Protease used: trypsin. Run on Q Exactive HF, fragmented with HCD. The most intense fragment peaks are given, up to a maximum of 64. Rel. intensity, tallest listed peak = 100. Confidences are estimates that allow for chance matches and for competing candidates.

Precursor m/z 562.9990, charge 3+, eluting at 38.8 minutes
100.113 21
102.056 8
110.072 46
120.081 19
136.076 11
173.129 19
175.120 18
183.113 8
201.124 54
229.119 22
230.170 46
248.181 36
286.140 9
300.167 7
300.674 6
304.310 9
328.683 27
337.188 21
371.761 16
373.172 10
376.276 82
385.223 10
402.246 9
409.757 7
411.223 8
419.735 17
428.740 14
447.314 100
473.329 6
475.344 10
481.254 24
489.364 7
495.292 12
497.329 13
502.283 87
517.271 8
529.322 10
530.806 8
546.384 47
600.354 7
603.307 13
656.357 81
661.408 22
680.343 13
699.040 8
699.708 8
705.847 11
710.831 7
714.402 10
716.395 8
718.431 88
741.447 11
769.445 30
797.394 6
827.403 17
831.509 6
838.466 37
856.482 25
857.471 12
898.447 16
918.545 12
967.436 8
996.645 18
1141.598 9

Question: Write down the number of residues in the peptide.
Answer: 13 residues long.

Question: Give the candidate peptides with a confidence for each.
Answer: [TMT6plex]-SANPGISIGDVAK[TMT6plex] (0.99)

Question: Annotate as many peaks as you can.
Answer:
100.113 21 ?
102.056 8 ?
110.072 46 ?
120.081 19 ?
136.076 11 ?
173.129 19 IS-CO internal
175.120 18 ?
183.113 8 IS-H2O internal
201.124 54 IS internal
229.119 22 ?
230.170 46 whole tag
248.181 36 ?
286.140 9 IGD internal
300.167 7 ?
300.674 6 ?
304.310 9 ?
328.683 27 ?
337.188 21 ?
371.761 16 ?
373.172 10 SIGD internal
376.276 82 y_1
385.223 10 ?
402.246 9 ?
409.757 7 ?
411.223 8 ?
419.735 17 ?
428.740 14 ?
447.314 100 y_2
473.329 6 ?
475.344 10 ?
481.254 24 ?
489.364 7 ?
495.292 12 ?
497.329 13 ?
502.283 87 b_3
517.271 8 ?
529.322 10 ?
530.806 8 ?
546.384 47 y_3
600.354 7 ?
603.307 13 ?
656.357 81 b_5
661.408 22 y_4
680.343 13 ?
699.040 8 ?
699.708 8 ?
705.847 11 ?
710.831 7 ?
714.402 10 ?
716.395 8 ?
718.431 88 y_5
741.447 11 a_6
769.445 30 b_6
797.394 6 ?
827.403 17 ?
831.509 6 y_6
838.466 37 b_7-H2O
856.482 25 b_7
857.471 12 ?
898.447 16 ?
918.545 12 y_7
967.436 8 ?
996.645 18 ?
1141.598 9 b_10

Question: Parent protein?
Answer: High mobility group box 3 like 1 (Hmgb3, A0A0G2JVF5), residues 297 to 309.

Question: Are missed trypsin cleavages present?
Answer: It has none.

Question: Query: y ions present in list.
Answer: y1, y2, y3, y4, y5, y6 and y7.